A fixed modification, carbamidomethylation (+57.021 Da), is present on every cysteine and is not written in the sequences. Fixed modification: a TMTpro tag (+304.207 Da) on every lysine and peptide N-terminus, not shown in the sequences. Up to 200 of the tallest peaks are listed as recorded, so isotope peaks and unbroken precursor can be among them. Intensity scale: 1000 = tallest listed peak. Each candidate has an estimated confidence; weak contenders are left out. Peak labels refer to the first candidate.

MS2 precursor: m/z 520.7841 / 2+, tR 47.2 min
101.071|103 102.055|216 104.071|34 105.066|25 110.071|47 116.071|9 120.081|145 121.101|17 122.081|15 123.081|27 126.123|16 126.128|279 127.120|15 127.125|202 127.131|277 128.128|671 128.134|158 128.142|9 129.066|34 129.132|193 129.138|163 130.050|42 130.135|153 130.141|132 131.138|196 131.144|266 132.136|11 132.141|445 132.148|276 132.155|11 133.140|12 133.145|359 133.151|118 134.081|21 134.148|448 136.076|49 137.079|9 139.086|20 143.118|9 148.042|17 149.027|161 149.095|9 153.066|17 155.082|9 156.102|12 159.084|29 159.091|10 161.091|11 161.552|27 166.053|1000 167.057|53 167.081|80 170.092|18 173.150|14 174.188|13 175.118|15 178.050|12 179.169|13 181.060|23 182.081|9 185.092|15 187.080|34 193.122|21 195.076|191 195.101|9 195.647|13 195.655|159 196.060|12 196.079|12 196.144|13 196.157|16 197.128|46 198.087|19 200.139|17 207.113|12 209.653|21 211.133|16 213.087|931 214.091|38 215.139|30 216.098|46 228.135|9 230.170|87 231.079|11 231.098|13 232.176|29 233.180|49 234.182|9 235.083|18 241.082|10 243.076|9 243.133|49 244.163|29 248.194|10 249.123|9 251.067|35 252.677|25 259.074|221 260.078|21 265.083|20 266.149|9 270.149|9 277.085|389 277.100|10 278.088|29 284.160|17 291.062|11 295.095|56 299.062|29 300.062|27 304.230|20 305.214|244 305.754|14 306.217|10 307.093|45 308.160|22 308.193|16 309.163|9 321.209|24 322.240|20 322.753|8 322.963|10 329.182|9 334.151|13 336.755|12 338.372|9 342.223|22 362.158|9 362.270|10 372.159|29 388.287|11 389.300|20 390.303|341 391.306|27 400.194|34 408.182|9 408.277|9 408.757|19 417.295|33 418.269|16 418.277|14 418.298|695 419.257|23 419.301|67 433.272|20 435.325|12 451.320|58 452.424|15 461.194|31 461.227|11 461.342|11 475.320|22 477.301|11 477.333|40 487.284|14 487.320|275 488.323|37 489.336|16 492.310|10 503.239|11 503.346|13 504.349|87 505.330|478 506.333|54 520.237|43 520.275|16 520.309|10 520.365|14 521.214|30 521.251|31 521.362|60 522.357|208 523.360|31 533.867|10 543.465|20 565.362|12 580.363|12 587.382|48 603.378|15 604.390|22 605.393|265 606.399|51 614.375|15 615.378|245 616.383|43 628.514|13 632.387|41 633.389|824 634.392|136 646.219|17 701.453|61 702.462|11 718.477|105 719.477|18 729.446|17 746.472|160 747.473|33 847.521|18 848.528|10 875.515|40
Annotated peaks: 166.053 (y1+ +M[+15.9949]) | 295.095 (y2+ +E) | 408.182 (y3+ +L) | 633.389 (b4+) | 746.472 (b5+ +L) | 875.515 (b6+ +E) | 148.042 (y1-H2O+) | 231.098 (y2-CH4SO+) | 277.085 (y2-H2O+) | 615.378 (b4-H2O+) | 605.393 (a4+) | 718.477 (a5+) | 847.521 (a6+) | 228.135 (internal-LGG) | 102.055 (imm(E)) | 305.214 (whole tag) | 126.123 (reporter) | 126.128 (reporter) | 127.120 (reporter) | 127.125 (reporter) | 127.131 (reporter) | 128.128 (reporter) | 128.134 (reporter) | 128.142 (reporter) | 129.132 (reporter) | 129.138 (reporter) | 130.135 (reporter) | 130.141 (reporter) | 131.138 (reporter) | 131.144 (reporter) | 132.136 (reporter) | 132.141 (reporter) | 132.148 (reporter) | 133.140 (reporter) | 133.145 (reporter) | 133.151 (reporter) | 134.148 (reporter) | 167.057 (y1+ isotope) | 278.088 (y2-H2O+ isotope) | 306.217 (whole tag isotope) | 606.399 (a4+ isotope) | 616.383 (b4-H2O+ isotope) | 634.392 (b4+ isotope) | 719.477 (a5+ isotope) | 747.473 (b5+ isotope) | 848.528 (a6+ isotope)
Leading candidate: TLGGLEM[+15.9949]
Probability: 0.80
Alternative assignments: n/a

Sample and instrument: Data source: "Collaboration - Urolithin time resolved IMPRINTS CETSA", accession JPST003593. Derived from Homo sapiens. Experimental condition: strain: HEK293; material: cells; fraction: 8. Digestion enzyme: trypsin. Fragmentation by HCD; spectra measured on Q Exactive.